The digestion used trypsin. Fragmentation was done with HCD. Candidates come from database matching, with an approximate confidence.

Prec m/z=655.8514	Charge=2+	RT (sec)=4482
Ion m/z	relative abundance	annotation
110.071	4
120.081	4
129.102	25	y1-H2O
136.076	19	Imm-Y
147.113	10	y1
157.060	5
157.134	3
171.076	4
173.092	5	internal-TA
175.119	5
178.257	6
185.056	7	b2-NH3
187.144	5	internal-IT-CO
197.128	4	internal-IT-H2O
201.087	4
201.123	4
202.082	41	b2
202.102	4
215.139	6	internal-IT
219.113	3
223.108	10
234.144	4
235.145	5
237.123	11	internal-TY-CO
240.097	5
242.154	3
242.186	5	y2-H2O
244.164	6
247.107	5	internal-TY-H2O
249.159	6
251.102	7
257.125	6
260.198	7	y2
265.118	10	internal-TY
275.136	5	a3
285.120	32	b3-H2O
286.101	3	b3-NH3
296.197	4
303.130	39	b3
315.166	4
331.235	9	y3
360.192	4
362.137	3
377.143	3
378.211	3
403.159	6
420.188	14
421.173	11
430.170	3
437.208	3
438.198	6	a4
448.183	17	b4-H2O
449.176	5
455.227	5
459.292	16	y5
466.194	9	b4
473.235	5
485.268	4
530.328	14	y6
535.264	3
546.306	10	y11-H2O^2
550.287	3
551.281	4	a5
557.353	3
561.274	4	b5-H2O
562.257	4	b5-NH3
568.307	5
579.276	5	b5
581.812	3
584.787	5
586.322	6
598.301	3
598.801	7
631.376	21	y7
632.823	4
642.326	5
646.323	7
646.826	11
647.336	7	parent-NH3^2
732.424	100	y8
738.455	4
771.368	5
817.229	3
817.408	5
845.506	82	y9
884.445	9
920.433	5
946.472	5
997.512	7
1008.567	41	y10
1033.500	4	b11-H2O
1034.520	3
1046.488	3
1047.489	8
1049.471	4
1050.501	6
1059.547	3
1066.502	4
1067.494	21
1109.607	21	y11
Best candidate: SNTYITTAGAALK
Reliability: 99%
Modifications: none | Calculated mass: 1309.6878 Da | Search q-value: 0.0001